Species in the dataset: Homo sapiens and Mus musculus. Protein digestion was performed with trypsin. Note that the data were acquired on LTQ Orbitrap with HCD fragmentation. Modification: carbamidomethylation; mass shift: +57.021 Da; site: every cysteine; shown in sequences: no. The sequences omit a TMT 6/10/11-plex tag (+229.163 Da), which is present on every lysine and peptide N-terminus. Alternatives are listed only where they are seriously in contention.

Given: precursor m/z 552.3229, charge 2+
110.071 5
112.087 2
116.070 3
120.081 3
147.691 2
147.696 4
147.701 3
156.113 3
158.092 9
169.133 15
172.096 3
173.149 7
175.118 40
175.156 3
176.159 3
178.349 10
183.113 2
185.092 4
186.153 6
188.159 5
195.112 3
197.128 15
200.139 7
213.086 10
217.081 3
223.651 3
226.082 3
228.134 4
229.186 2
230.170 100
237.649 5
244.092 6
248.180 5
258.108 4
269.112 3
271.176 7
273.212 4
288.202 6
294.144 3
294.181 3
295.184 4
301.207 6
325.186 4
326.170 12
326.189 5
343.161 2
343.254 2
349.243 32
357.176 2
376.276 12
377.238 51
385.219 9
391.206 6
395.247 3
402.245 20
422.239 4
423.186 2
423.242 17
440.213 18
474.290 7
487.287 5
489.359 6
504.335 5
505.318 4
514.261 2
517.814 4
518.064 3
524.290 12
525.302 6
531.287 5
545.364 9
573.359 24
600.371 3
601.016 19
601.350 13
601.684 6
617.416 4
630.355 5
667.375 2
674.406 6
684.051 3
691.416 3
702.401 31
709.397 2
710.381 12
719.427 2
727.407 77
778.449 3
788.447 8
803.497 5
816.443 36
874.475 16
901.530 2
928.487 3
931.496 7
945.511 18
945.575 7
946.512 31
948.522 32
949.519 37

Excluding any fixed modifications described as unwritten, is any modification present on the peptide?
No, none to report.

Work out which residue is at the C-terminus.
It is arginine (R).

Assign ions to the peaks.
175.12 is y1, 288.20 is y2, 402.25 is y3, 531.29 is y4, 630.36 is y5, 727.41 is y6, 377.24 is b1, 474.29 is b2, 573.36 is b3, 702.40 is b4, 816.44 is b5, 158.09 is y1-NH3, 271.18 is y2-NH3, 385.22 is y3-NH3, 514.26 is y4-NH3, 709.40 is y6-H2O, 710.38 is y6-NH3, 349.24 is a1, 545.36 is a3, 674.41 is a4, 788.45 is a5, 326.17 is int. PVE, 343.16 is int. VEN, 357.18 is int. ENI, 440.21 is int. PVEN, 112.09 is imm(R-NH3), 120.08 is imm(F), 230.17 is cleaved tag

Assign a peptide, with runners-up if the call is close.
FPVENIR, 0.99

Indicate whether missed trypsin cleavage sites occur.
The peptide contains none.

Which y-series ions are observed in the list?
y1, y2, y3, y4, y5 and y6.